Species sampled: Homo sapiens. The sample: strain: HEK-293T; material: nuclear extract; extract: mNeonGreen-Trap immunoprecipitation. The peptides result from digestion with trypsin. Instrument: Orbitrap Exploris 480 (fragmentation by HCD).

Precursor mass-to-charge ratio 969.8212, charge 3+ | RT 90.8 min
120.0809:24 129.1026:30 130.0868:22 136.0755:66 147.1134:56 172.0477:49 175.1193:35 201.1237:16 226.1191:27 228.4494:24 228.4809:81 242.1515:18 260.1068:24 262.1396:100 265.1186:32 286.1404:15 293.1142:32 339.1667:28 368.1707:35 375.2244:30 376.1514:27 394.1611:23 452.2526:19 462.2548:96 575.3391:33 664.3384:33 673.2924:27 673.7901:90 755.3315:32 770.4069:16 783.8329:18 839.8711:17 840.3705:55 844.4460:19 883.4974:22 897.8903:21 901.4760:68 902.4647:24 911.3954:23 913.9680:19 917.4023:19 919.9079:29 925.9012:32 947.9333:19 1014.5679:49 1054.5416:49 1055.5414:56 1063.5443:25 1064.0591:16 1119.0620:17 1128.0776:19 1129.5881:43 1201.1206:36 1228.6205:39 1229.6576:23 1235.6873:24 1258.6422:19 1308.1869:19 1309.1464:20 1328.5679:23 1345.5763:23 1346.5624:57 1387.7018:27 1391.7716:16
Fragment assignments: {"y1 +R": 175.12, "y7": 844.45, "y8 +G": 901.48, "y9 +I": 1014.57, "y10 +D": 1129.59, "y17 2+": 913.97, "y20 2+ +ALD": 1063.54, "y22 2+ +FQ": 1201.12, "y24 2+ +TL": 1308.19, "b2 +YE": 293.11, "b3 +T": 394.16, "y20-H2O 2+": 1054.54, "y21-NH3 2+": 1119.06, "b3-H2O": 376.15, "a2": 265.12, "DIG internal": 286.14, "Imm-F": 120.08, "Imm-Y": 136.08}
Best hit: YETLFQALDRNGDGVVDIGELQEGLR [0.90]
Modified residues: none | Chemical formula: C126H199N35O44 | Intensity explained: 28% | Bonds covered: 10 of 25 | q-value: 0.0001 | Organism: Homo sapiens | Order not shown by the fragments: Y1-E2, F5-Q6, A7-D9, R10-V16, E20-L25